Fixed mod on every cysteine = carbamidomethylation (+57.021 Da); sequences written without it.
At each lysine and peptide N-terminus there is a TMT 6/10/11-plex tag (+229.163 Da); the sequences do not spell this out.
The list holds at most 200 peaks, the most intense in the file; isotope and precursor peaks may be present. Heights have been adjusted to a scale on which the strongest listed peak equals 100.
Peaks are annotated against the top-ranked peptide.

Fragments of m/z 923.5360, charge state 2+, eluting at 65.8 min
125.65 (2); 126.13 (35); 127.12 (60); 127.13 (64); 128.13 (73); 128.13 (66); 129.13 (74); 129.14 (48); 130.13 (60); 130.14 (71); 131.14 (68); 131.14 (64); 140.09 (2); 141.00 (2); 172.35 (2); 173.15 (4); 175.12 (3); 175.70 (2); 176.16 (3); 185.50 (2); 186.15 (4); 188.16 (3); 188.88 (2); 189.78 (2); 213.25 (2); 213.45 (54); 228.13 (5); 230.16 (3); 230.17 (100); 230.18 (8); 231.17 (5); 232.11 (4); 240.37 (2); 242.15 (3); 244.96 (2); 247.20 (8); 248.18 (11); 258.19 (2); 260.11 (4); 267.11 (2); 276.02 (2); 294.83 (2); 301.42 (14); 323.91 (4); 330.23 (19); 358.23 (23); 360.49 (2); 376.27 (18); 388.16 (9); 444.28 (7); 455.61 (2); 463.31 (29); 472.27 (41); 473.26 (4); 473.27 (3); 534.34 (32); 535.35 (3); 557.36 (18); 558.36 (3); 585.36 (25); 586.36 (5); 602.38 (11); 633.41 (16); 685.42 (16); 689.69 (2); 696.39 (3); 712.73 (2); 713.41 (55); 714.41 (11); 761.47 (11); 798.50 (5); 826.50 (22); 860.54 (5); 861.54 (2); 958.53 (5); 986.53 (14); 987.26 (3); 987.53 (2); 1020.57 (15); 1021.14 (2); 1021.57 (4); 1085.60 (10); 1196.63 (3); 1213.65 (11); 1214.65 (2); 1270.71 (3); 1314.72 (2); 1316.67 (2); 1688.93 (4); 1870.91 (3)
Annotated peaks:
m/z 126.13: reporter ion
m/z 127.12: reporter ion
m/z 127.13: reporter ion
m/z 128.13: reporter ion
m/z 128.13: reporter ion
m/z 129.13: reporter ion
m/z 129.14: reporter ion
m/z 130.13: reporter ion
m/z 130.14: reporter ion
m/z 131.14: reporter ion
m/z 131.14: reporter ion
m/z 228.13: int NL
m/z 230.17: tag ion
m/z 231.17: tag ion isotope
m/z 232.11: int CV-CO
m/z 242.15: int LQ
m/z 260.11: int CV
m/z 330.23: a1+
m/z 358.23: b1+
m/z 376.27: y1+
m/z 388.16: int CVQ
m/z 444.28: a2+
m/z 463.31: y2+
m/z 472.27: b2+
m/z 473.27: b2+ isotope
m/z 534.34: y3+
m/z 535.35: y3+ isotope
m/z 557.36: a3+
m/z 558.36: a3+ isotope
m/z 585.36: b3+
m/z 586.36: b3+ isotope
m/z 633.41: y4+
m/z 685.42: a4+
m/z 696.39: b4-NH3+
m/z 713.41: b4+
m/z 714.41: b4+ isotope
m/z 761.47: y5+
m/z 798.50: a5+
m/z 826.50: b5+
m/z 860.54: y6+
m/z 861.54: y6+ isotope
m/z 958.53: a6+
m/z 986.53: b6+
m/z 987.53: b6+ isotope
m/z 1020.57: y7+
m/z 1021.57: y7+ isotope
m/z 1085.60: b7+
m/z 1196.63: b8-NH3+
m/z 1213.65: b8+
m/z 1214.65: b8+ isotope
Leading candidate: QNLQICVQVASK
Assignment confidence: 0.99
Elemental formula: C74[13C]8H142N20[15N]2O23S | Bonds covered: 11 of 11 | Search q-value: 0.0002 | Neutral mass: 1845.057 Da | Order not shown by the fragments: none

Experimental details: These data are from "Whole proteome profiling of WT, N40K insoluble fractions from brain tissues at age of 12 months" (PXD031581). The sample was obtained from Mus musculus. Proteolysis: trypsin. MS instrument: Q Exactive HF | fragmentation: HCD.